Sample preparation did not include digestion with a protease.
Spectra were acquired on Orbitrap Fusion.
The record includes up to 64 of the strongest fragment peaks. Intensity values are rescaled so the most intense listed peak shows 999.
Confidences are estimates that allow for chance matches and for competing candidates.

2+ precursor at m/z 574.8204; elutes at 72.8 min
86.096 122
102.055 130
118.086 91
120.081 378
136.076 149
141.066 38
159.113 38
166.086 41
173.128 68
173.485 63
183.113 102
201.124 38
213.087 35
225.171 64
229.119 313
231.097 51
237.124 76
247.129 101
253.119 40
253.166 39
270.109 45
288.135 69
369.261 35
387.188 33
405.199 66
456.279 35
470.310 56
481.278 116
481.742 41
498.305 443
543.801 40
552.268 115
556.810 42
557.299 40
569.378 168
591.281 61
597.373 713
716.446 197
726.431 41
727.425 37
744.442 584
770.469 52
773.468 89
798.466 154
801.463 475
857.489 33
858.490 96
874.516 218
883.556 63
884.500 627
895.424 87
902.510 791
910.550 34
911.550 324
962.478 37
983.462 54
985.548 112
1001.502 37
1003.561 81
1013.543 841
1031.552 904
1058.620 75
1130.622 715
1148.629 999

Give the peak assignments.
{"y1": 118.086, "y2": 247.129, "y4": 405.199, "y5": 552.268, "b3": 369.261, "b4": 498.305, "b5": 597.373, "b6": 744.442, "b7": 801.463, "b8": 902.510, "b9": 1031.552, "y2-H2O": 229.119, "y4-H2O": 387.188, "b2-NH3": 253.166, "b4-NH3": 481.278, "b6-H2O": 726.431, "b8-H2O": 884.500, "b9-H2O": 1013.543, "a4": 470.310, "a5": 569.378, "a6": 716.446, "a7": 773.468, "a8": 874.516, "a9": 1003.561, "p": 1148.629, "int TE-H2O": 213.087, "int TE": 231.097, "L/I immonium": 86.096, "E immonium": 102.055, "F immonium": 120.081}

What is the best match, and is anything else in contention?
1) RIVEVFGTEV	99%

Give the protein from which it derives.
Dephospho-CoA kinase domain-containing protein (DCAKD, Q8WVC6), residues 48 to 57.

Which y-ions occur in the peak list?
y1, y2, y4 and y5.

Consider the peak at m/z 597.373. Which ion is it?
Peak m/z 597.373 -> b5: the first 5 residues (RIVEV), charge 1+.